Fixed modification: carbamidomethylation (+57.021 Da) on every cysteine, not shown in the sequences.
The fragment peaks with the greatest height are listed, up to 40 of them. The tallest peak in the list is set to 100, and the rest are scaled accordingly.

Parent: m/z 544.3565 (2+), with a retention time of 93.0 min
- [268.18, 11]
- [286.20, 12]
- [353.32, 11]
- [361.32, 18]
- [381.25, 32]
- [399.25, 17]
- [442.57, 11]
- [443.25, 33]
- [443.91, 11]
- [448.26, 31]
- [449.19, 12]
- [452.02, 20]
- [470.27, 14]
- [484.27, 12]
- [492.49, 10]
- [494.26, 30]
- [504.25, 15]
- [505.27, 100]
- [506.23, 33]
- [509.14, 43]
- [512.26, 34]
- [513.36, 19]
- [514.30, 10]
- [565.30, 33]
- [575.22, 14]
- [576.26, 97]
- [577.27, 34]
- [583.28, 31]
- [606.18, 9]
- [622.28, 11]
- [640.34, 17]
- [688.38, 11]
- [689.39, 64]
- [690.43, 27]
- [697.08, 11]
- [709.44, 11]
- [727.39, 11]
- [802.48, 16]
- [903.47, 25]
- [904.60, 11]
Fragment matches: 505.27 [y5]; 576.26 [y6]; 689.39 [y7]; 512.26 [b5]; 577.27 [y6 13C]; 506.23 [y5 13C]; 565.30 [b6-H2O]; 381.25 [b4-H2O]; 448.26 [y4]; 583.28 [b6]; 494.26 [b5-H2O]; 690.43 [y7 13C]; 903.47 [y9]; 361.32 [y3]; 640.34 [b7]; 399.25 [b4]; 802.48 [y8]; 484.27 [a5]; 449.19 [y4 13C]; 286.20 [b3]; 622.28 [b7-H2O]; 904.60 [y9 13C]; 268.18 [b3-H2O]; 709.44 [b8-H2O]; 727.39 [b8]
ID: ALTLIAGSPLK[Label:2H(4)] (99%)
Modifications: a SILAC label on K11 | Molecular formula: C50H86[2H]4N12O14 | Theoretical neutral mass: 1086.6951 Da | Error: +3.1 ppm | Cleavages seen: 7 of 10 | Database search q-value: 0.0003 | Species: Homo sapiens | Neutral mass: 1086.698 Da | Order taken from the database: A1-L2, P9-K11

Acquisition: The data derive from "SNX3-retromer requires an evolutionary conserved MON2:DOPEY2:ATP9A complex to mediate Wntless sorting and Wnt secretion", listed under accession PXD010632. The sample originates from Homo sapiens. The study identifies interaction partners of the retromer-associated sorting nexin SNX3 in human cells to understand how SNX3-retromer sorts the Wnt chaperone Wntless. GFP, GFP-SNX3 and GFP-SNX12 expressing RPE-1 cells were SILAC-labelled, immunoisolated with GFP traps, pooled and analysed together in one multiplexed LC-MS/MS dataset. SILAC-labelled (light/medium/heavy) RPE-1 cells lysed in NP40 buffer; GFP nanotrap immunoisolation; pooled beads eluted in LDS buffer; SDS-PAGE separation; LC-MS/MS on LTQ Orbitrap Velos. Recorded for this sample: strain: RPE-1; material: cell lysate; extract: GFP nanotrap immunoprecipitation; silac channels: GFP (light), GFP-SNX3 (medium), GFP-SNX12 (heavy). Proteins were proteolysed with trypsin. Instrument and fragmentation method: LTQ Orbitrap Velos, CID. Fragment tolerance: 0.5 m/z.